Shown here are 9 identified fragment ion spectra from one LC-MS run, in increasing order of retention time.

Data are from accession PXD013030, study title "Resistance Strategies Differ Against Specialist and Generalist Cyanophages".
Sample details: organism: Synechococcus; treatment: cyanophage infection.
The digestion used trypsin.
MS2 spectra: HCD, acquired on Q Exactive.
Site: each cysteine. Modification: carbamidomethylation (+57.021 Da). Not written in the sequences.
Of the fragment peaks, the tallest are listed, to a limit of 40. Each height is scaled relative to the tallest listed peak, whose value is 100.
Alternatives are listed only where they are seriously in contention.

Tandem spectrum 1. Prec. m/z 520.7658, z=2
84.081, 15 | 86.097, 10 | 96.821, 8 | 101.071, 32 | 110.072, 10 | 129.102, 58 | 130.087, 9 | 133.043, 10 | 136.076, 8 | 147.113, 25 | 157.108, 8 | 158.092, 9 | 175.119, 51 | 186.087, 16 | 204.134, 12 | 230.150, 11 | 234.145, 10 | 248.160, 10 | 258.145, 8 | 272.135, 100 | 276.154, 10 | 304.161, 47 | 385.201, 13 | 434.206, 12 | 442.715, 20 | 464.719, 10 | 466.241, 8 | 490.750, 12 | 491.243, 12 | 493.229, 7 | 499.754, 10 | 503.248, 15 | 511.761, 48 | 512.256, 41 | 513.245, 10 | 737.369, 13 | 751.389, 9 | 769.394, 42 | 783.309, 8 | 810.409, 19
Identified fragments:
y1	175.119
y2	304.161
y6	769.394
y6^2	385.201
y7^2	442.715
b2	272.135
b4	466.241
b6	737.369
y1-H2O	157.108
y1-NH3	158.092
y6-H2O	751.389
precursor-H2O^2	511.761
precursor-NH3^2	512.256
Top hit: RDPPRDER
Probability: 99%
Calculated monoisotopic mass: 1039.5159 Da

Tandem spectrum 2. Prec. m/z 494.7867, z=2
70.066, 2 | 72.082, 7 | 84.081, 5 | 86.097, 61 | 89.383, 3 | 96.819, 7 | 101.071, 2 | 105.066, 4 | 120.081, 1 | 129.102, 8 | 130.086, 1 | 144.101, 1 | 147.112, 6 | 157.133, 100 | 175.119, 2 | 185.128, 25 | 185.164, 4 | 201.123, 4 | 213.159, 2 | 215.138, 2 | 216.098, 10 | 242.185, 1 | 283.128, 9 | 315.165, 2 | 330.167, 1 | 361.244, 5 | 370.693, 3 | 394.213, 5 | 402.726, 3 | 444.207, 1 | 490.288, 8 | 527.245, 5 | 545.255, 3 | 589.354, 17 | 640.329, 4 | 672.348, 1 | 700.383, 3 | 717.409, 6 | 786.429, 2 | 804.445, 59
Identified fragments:
y1	147.112
y3	361.244
y4	490.288
y5	589.354
y6	717.409
y7	804.445
y7^2	402.726
b2	185.128
y1-H2O	129.102
y1-NH3	130.086
y2-H2O	242.185
y6-NH3	700.383
y7-H2O	786.429
y7-NH3^2	394.213
a2	157.133
internal IS	201.123
internal TI	215.138
internal SQ	216.098
internal SQV	315.165
internal VET	330.167
internal SQVE	444.207
immonium V	72.082
immonium K-NH3	84.081
immonium L/I	86.097
immonium Q	101.071
Top hit: AISQVETIK
Probability: 99%
Calculated monoisotopic mass: 987.5601 Da

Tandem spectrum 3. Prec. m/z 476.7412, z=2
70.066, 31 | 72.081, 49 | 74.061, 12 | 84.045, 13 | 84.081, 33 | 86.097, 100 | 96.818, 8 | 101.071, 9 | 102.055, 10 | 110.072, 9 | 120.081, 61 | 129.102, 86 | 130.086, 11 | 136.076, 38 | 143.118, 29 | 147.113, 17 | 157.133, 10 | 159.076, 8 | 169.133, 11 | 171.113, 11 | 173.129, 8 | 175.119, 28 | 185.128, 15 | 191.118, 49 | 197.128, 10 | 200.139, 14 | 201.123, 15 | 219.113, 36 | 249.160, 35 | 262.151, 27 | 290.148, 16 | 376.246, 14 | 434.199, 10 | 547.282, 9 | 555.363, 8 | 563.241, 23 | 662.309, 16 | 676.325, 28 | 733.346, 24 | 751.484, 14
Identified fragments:
y1	175.119
y2	290.148
y5	547.282
y6	676.325
a2	249.160
immonium E-H2O	84.045
immonium L/I	86.097
immonium E	102.055
immonium Y	136.076
Top hit: YIESLGDR
Probability: 98%
Calculated monoisotopic mass: 951.4662 Da

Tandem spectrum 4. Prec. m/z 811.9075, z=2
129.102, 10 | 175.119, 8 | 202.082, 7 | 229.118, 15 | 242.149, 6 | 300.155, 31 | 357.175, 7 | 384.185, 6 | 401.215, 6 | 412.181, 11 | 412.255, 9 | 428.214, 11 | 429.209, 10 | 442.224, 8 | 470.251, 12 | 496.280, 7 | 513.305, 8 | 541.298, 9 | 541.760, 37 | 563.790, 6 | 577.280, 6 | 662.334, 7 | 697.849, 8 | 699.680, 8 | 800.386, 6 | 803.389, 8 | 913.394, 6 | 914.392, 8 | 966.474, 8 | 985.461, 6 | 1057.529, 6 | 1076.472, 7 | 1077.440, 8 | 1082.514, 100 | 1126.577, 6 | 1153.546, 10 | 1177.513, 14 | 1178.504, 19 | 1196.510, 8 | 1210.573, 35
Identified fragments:
y1	175.119
y4	470.251
y7	800.386
y9	985.461
y10	1082.514
y10^2	541.760
y11^2	577.280
y13^2	662.334
y14^2	697.849
b2	229.118
b3	300.155
b6	541.298
a6	513.305
precursor-NH3^2	803.389
internal ALG	242.149
Top hit: VEALGAPGQCGIGHTR
Probability: 99%
Calculated monoisotopic mass: 1621.7995 Da

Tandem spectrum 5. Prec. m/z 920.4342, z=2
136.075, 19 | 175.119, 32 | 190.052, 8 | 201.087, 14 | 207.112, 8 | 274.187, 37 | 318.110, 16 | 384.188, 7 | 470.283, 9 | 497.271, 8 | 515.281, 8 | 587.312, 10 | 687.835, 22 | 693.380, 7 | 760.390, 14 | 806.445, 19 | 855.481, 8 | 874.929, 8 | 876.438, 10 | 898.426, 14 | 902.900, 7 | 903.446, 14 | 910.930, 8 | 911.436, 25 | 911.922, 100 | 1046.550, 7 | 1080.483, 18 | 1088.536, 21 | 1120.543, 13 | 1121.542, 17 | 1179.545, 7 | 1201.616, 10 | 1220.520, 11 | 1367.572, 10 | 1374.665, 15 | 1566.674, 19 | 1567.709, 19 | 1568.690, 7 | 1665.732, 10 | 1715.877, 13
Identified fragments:
y1	175.119
y2	274.187
y7	760.390
b9	1080.483
b10	1179.545
b14	1566.674
b15	1665.732
precursor-H2O^2	911.436
precursor-NH3^2	911.922
immonium Y	136.075
Top hit: RECYATLGEVGNSEVR
Probability: 90%
Calculated monoisotopic mass: 1838.8581 Da

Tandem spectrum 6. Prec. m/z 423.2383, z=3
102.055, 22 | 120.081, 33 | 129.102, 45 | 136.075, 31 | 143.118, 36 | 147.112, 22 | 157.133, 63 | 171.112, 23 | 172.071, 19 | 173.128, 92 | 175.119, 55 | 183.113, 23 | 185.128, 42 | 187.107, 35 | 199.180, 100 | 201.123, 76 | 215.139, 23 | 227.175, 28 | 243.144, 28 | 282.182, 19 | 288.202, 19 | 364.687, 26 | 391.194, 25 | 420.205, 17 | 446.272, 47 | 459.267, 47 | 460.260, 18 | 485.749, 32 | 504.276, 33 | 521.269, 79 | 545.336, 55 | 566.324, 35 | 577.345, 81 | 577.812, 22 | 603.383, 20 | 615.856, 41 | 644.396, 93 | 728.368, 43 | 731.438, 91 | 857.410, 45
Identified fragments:
y1	175.119
y3	391.194
y4	504.276
y6	728.368
y6^2	364.687
y7	857.410
y8^2	485.749
y9^2	521.269
y10^2	577.812
b2	227.175
y7-H2O^2	420.205
a2	199.180
immonium E	102.055
Top hit: LLALESHLSER
Probability: 99%
Calculated monoisotopic mass: 1266.6932 Da

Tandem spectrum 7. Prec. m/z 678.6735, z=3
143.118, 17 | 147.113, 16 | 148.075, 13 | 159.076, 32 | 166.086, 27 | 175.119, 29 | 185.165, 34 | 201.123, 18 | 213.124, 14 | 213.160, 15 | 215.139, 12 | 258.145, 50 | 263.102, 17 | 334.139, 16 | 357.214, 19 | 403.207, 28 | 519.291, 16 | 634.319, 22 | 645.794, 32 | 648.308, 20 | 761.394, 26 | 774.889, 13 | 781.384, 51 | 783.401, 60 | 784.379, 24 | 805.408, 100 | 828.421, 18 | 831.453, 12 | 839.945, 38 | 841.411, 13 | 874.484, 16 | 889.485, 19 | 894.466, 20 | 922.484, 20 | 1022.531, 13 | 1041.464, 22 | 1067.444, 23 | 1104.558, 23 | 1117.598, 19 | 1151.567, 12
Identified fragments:
y1	175.119
y5	519.291
y6	634.319
y7	781.384
y8	894.466
y9	1022.531
y10	1151.567
b8	784.379
Top hit: M[Oxidation]KPGDPAAVEQLFDSVASR
Probability: 90%
Calculated monoisotopic mass: 2032.9888 Da

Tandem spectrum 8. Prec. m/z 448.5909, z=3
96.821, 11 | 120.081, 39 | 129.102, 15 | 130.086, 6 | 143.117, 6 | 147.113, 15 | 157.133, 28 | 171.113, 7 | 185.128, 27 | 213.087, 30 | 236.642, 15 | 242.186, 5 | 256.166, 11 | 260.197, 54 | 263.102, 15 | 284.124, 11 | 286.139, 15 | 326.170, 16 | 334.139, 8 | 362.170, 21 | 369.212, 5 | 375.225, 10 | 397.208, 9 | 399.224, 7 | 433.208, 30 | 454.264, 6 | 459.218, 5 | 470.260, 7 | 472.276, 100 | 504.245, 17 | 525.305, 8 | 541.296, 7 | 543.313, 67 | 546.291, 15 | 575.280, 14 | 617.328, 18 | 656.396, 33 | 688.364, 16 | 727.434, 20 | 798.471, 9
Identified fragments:
y1	147.113
y2	260.197
y3	375.225
y4	472.276
y4^2	236.642
y5	543.313
y6	656.396
y7	727.434
y8	798.471
b2	263.102
b3	362.170
b4	433.208
b5	546.291
b6	617.328
b7	688.364
y1-H2O	129.102
y1-NH3	130.086
y2-H2O	242.186
y4-H2O	454.264
y5-H2O	525.305
internal VA-CO	143.117
internal AI-CO	157.133
internal VA	171.113
internal AI	185.128
internal PD	213.087
internal AIA	256.166
internal APD	284.124
internal DVA	286.139
internal PDL	326.170
internal LAPD	397.208
internal DVAI	399.224
immonium F	120.081
Top hit: FDVAIAALAPDLK
Probability: 99%
Calculated monoisotopic mass: 1342.7497 Da

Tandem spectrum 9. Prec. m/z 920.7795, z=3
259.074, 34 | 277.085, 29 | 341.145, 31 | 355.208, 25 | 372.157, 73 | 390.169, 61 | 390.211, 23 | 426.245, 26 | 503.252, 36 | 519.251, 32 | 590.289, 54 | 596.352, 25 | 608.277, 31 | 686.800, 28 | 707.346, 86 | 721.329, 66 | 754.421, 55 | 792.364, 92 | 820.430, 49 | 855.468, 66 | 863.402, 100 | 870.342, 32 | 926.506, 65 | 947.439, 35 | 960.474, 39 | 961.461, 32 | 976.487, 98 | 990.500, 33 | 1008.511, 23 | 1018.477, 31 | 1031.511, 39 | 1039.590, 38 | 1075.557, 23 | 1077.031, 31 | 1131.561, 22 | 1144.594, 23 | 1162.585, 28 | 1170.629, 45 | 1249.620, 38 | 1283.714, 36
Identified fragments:
y4	390.211
y5	519.251
y6	590.289
y7	721.329
y8	792.364
y9	863.402
y10	976.487
y11	1075.557
y12	1162.585
y13	1249.620
y21^2	1077.031
b6	608.277
b7	707.346
b8	820.430
b10	1008.511
b10-H2O	990.500
internal PDQ	341.145
Top hit: NHADVAVLTSPDQYSSVLAAMAESAGR
Probability: 99%
Calculated monoisotopic mass: 2759.3185 Da